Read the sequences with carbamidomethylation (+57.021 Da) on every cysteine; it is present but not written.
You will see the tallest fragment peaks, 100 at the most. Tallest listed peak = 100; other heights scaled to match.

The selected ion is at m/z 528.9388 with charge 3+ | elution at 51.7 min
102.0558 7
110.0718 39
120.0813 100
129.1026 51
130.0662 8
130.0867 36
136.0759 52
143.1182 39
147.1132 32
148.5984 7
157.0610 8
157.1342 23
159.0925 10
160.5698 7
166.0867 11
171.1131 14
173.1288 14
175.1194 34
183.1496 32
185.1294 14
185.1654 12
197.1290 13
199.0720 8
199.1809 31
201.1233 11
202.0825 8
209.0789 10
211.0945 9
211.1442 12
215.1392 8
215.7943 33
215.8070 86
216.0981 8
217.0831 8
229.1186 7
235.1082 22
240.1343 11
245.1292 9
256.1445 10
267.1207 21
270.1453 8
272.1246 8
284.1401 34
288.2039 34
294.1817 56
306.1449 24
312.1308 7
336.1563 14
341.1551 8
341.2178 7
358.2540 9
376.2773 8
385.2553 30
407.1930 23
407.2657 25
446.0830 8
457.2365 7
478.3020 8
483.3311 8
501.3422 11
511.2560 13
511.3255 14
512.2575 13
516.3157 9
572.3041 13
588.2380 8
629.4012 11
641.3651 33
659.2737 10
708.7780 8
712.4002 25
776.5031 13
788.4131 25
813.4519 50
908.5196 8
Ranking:
  NSQSGNALTAYALFK (prob. 99%)
Elemental formula: C70H109N19O23
Calculated mass: 1583.7944 Da
Precursor mass error: +0.1 ppm
Matched intensity: 39%
Bond coverage: 10 of 14
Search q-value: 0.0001
Organism: Homo sapiens
Measured neutral mass: 1583.795 Da
Residues whose order the peaks leave open: N1-S2, Q3-N6
Matched peaks: [(120.08, "imm. F"), (129.10, "y1-18"), (130.09, "y1-17"), (136.08, "imm. Y"), (147.11, "y1"), (202.08, "b2"), (294.18, "y2"), (306.14, "AYA internal"), (312.13, "b3-18"), (336.16, "TAY internal"), (407.19, "TAYA internal"), (407.27, "y3"), (478.30, "y4"), (588.24, "b6"), (641.37, "y5"), (659.27, "b7"), (712.40, "y6"), (813.45, "y7"), (908.52, "y8-18")]

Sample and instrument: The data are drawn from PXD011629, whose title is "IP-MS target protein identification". Antibody cross-linked to CNBr-activated Sepharose 4B, pull-down from membrane or nuclear extracts; target band excised from Coomassie-stained SDS-PAGE, in-gel digested; LC-MS/MS on Q Exactive or LTQ Orbitrap Velos. Recorded for this sample: material: SDS-PAGE gel band of immunoprecipitate; treatment: immunoprecipitation with monoclonal antibody; extract: antibody pull-down, in-gel digest. The proteins underwent trypsin digestion. Peptide fragmentation: HCD.